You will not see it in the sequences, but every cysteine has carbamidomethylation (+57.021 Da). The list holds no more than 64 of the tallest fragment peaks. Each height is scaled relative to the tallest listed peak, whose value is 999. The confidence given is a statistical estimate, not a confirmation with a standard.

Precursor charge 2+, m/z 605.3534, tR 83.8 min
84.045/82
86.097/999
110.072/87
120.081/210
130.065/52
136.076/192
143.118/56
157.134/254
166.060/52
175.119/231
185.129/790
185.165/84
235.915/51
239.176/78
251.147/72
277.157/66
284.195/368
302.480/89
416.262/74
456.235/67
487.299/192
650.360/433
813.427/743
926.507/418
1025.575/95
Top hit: LAVLYYALGAR (99%)
PTMs: none
Theoretical neutral mass: 1208.6917 Da
Intensity explained: 83%
Precursor neutral mass: 1208.692 Da
Order not fixed by the main ion series: L1-A2, L8-A10
Assignments:
imm(L/I) 86.097
imm(Y) 136.076
a2 157.134
y1 175.119
b2 185.129
LY internal 277.157
b3 284.195
y4 416.262
y5 487.299
y6 650.360
y7 813.427
y8 926.507
y9 1025.575

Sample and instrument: Sample source (organism): Microbacterium sp. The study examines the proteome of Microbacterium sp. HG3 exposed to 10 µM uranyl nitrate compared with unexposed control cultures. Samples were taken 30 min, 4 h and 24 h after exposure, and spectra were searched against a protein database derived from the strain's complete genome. The protease here was trypsin. Measurements were performed with Q Exactive HF as the instrument.